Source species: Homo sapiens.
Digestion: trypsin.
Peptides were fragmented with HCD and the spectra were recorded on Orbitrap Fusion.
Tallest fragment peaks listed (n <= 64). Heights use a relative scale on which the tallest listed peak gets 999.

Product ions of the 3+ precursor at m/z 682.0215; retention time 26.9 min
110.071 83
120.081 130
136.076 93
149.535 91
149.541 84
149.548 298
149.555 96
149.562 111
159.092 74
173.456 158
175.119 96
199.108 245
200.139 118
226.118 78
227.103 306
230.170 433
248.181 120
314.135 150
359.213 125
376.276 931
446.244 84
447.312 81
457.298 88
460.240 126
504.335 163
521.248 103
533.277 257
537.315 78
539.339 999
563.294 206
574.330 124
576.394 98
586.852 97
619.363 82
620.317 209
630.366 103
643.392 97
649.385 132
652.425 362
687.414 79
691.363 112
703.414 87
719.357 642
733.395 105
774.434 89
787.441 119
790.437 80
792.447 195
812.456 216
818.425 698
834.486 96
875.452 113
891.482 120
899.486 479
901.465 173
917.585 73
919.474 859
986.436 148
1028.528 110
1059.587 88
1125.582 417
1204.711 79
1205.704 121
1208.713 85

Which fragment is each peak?
imm. Y (136.076) | imm. W (159.092) | internal TP (199.108) | internal PE (227.103) | intact tag (230.170) | internal PES (314.135) | b1 (359.213) | y1 (376.276) | b2 (446.244) | b3 (533.277) | y2 (539.339) | y7^2+ (563.294) | y3 (652.425) | a4 (691.363) | b4 (719.357) | y4 (812.456) | b5 (818.425) | a6 (891.482) | y5 (899.486) | b6-18 (901.465) | b6 (919.474) | y6 (1028.528) | y7 (1125.582)

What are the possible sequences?
[TMT6plex]-ESSWVTPESC[Carbamidomethyl]LYK[TMT6plex] (prob. 0.99)

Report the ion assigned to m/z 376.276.
Identity of m/z 376.276: y1 - the last residue (K), charge 1+.

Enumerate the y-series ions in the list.
y1, y2, y3, y4, y5, y6 and y7.